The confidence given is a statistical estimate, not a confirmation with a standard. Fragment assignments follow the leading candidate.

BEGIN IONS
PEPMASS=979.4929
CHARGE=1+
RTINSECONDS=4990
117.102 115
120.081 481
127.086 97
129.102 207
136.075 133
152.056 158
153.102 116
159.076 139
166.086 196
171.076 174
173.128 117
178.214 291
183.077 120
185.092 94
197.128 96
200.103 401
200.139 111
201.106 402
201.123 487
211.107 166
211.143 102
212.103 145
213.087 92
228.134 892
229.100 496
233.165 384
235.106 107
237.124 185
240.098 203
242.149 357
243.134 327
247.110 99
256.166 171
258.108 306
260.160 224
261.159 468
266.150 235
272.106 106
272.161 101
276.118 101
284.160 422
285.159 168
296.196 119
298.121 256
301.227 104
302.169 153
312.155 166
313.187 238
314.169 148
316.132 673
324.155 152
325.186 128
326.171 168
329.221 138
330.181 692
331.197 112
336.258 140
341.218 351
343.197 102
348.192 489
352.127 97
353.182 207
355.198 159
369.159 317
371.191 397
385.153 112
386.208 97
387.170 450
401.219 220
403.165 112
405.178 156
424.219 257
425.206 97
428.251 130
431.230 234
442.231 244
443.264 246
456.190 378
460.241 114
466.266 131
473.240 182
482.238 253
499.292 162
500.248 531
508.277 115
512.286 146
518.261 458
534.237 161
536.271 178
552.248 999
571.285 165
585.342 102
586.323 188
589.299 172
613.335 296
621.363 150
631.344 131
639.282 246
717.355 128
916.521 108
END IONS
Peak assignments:
- 166.086: y1 +F
- 237.124: y2 +A
- 324.155: y3 +S
- 552.248: y5 +PM
- 639.282: y6 +S
- 228.134: b2 +VQ
- 341.218: b3 +I
- 428.251: b4 +S
- 534.237: y5-H2O
- 508.277: b5-NH3
- 200.139: a2
- 120.081: immonium F
Candidate peptides:
#1 VQISPMSAF | secure
Formula: C44H70N10O13S
Mass error: +1.2 ppm
Explained intensity: 17%
Cleavages seen: 6 of 8
Measured neutral mass: 978.486 Da

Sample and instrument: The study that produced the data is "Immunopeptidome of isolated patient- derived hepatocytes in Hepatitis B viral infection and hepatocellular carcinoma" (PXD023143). The sample material stems from Homo sapiens. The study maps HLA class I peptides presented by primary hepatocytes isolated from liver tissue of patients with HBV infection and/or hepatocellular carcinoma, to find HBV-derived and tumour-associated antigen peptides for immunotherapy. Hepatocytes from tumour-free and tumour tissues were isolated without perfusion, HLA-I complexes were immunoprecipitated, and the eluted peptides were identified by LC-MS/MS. Conditions of this sample: extract: HLA-I bound peptides (immunoprecipitation). The peptides went into the measurement without being digested by a protease. Acquisition details: instrument Orbitrap Fusion Lumos, fragmentation HCD.